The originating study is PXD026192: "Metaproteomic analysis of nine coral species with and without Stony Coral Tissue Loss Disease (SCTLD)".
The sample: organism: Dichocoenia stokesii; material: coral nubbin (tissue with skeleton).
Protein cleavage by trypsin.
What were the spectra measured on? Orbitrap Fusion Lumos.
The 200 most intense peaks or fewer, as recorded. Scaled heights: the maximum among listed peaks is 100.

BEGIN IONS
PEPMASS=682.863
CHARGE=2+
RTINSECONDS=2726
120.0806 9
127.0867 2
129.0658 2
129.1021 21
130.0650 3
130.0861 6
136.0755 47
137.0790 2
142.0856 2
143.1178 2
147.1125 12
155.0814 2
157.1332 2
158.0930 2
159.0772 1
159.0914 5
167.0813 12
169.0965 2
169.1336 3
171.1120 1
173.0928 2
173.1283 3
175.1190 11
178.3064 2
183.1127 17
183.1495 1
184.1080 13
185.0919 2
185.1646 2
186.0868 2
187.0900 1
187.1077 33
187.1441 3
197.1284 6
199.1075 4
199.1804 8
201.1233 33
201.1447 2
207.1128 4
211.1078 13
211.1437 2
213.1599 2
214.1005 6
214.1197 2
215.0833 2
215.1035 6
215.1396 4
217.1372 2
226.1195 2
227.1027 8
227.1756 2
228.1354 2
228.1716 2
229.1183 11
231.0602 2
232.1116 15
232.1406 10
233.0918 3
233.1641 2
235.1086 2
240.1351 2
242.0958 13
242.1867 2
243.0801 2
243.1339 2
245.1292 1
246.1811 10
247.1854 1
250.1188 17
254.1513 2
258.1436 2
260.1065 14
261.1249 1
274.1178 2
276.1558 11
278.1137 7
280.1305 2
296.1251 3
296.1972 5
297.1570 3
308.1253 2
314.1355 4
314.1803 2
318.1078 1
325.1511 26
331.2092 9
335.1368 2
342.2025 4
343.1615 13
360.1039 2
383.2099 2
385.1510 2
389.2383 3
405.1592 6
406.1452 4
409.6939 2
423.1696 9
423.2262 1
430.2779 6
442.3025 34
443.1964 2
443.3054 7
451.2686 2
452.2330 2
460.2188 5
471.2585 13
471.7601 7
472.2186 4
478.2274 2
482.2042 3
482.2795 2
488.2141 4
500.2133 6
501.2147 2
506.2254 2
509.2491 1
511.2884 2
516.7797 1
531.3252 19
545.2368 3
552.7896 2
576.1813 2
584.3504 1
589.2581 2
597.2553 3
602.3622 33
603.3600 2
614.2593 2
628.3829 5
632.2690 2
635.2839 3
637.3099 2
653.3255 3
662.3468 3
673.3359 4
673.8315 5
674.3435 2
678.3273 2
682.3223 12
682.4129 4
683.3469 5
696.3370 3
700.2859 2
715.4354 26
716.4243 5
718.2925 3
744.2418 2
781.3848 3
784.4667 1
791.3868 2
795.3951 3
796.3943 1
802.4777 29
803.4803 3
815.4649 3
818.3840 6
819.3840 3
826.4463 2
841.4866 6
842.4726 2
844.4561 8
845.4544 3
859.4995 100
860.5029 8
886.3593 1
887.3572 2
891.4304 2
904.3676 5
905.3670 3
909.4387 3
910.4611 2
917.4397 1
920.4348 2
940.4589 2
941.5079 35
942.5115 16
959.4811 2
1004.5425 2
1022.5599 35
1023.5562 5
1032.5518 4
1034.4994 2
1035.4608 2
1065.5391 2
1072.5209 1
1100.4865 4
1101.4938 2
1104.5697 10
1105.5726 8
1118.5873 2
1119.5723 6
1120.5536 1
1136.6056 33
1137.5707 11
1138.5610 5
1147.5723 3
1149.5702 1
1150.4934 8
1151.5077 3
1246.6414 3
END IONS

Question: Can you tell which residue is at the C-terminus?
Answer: Arginine, R.

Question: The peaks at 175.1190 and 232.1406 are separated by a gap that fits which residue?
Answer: Difference 57.0216, in line with glycine (G) (residue mass 57.0215).

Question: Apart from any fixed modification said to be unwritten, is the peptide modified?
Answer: None to report.

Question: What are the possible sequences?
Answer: DINYGSLATVVGR, near certain

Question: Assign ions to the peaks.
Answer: 136.08 (imm(Y)), 137.08 (imm(Y) isotope), 155.08 (int AT-H2O), 158.09 (y1-NH3), 173.09 (int AT), 175.12 (y1), 201.12 (a2), 211.11 (b2-H2O), 228.14 (int IN), 229.12 (b2), 232.14 (y2), 240.14 (int GSL-H2O), 250.12 (int NY-CO), 258.14 (int GSL), 278.11 (int NY), 308.13 (int YGS), 314.18 (y3-NH3), 325.15 (b3-H2O), 331.21 (y3), 335.14 (int NYG), 343.16 (b3), 430.28 (y4), 478.23 (a4), 488.21 (b4-H2O), 506.23 (b4), 531.33 (y5), 545.24 (b5-H2O), 584.35 (y6-H2O), 602.36 (y6), 603.36 (y6 isotope), 632.27 (b6-H2O), 784.47 (y8-H2O), 802.48 (y8), 803.48 (y8 isotope), 841.49 (y9-H2O), 842.47 (y9-NH3), 859.50 (y9), 860.50 (y9 isotope), 917.44 (b9-H2O), 1022.56 (y10), 1023.56 (y10 isotope), 1118.59 (y11-H2O), 1119.57 (y11-NH3), 1136.61 (y11)